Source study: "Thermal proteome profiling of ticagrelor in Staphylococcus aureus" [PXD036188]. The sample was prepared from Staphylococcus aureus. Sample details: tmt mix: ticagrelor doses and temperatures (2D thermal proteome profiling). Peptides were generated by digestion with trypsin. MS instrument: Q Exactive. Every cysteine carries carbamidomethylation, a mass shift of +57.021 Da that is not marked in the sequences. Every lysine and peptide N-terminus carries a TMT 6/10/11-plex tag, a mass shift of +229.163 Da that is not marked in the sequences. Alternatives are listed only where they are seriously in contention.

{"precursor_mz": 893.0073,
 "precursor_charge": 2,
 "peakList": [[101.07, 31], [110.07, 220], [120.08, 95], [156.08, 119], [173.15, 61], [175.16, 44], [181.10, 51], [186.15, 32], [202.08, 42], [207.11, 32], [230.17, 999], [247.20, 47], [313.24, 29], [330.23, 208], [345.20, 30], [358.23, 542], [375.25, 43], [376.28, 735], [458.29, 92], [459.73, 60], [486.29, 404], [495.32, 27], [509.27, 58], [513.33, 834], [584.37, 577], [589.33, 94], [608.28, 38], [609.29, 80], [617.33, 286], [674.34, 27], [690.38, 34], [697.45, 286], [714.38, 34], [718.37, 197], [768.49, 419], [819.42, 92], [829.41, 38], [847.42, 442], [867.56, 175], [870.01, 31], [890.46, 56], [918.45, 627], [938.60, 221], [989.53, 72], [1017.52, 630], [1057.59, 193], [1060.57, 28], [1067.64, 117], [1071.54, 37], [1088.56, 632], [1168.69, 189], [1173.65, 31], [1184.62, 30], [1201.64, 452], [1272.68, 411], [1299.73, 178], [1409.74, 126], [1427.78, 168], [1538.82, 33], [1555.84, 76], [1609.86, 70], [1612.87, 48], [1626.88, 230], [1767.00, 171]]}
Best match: QQMTEAVALAHK
Probability: 99%
Elemental formula: C72[13C]8H135N19[15N]2O22S; Calculated mass: 1784.0020 Da; Share of listed intensity explained: 86%; Bonds covered: 11 of 11
Fragment annotation:
- 376.28: y1
- 513.33: y2
- 584.37: y3
- 697.45: y4
- 768.49: y5
- 867.56: y6
- 938.60: y7
- 1067.64: y8
- 1168.69: y9
- 1299.73: y10
- 1427.78: y11
- 358.23: b1
- 486.29: b2
- 617.33: b3
- 718.37: b4
- 847.42: b5
- 918.45: b6
- 1017.52: b7
- 1088.56: b8
- 1201.64: b9
- 1272.68: b10
- 1409.74: b11
- 495.32: y2-H2O
- 829.41: b5-H2O
- 1071.54: b8-NH3
- 1184.62: b9-NH3
- 330.23: a1
- 458.29: a2
- 589.33: a3
- 690.38: a4
- 819.42: a5
- 890.46: a6
- 989.53: a7
- 1060.57: a8
- 1173.65: a9
- 101.07: imm. Q
- 110.07: imm. H
- 230.17: whole tag